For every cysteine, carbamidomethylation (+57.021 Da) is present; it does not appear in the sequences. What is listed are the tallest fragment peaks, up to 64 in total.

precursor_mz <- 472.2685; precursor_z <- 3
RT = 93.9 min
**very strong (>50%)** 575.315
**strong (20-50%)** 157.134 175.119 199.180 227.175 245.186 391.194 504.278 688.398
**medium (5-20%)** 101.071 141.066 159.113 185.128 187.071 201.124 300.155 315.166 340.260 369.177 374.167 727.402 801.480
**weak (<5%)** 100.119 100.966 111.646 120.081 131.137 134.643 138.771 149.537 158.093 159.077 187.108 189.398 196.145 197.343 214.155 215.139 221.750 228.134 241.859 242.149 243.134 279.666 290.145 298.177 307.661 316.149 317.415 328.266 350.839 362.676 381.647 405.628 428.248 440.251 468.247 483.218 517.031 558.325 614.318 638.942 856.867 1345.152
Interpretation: ADLSVQLIALTDR, 99%
Chemical formula: C61H107N17O21 | Monoisotopic mass: 1413.7827 Da | Precursor mass error: +0.7 ppm | Backbone bonds with an ion: 9 of 12 | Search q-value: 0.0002 | Measured neutral mass: 1413.784 Da | Order not fixed by the main ion series: A1-D2, S4-Q6
Ion assignments:
* 175.12 = y1
* 290.15 = y2
* 391.19 = y3
* 504.28 = y4
* 575.32 = y5
* 688.40 = y6
* 801.48 = y7
* 558.33 = y10(2+)
* 187.07 = b2
* 300.16 = b3
* 614.32 = b6
* 727.40 = b7
* 158.09 = y1-NH3
* 374.17 = y3-NH3
* 369.18 = b4-H2O
* 468.25 = b5-H2O
* 159.08 = a2
* 157.13 = int(IA-CO)
* 159.11 = int(SV-CO)
* 185.13 = int(IA)
* 187.11 = int(SV)
* 199.18 = int(LI-CO)
* 201.12 = int(LS)
* 214.16 = int(QL-CO)
* 215.14 = int(LT)
* 227.18 = int(LI)
* 228.13 = int(VQ)
* 242.15 = int(QL)
* 315.17 = int(SVQ)
* 316.15 = int(DLS)
* 428.25 = int(LSVQ)
* 101.07 = immonium Q

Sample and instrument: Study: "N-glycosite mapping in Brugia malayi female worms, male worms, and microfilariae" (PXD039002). Sample source (organism): Brugia malayi. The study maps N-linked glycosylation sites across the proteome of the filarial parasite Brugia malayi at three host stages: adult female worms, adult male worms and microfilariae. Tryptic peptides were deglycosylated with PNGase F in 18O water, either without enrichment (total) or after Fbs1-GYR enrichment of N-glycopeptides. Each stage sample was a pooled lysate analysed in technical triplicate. The sample: material: whole worms; time: adult female; treatment: PNGase F deglycosylation in 18O water; extract: total tryptic peptides (no enrichment). Proteins were cut into peptides with trypsin. Acquired on Q Exactive with HCD.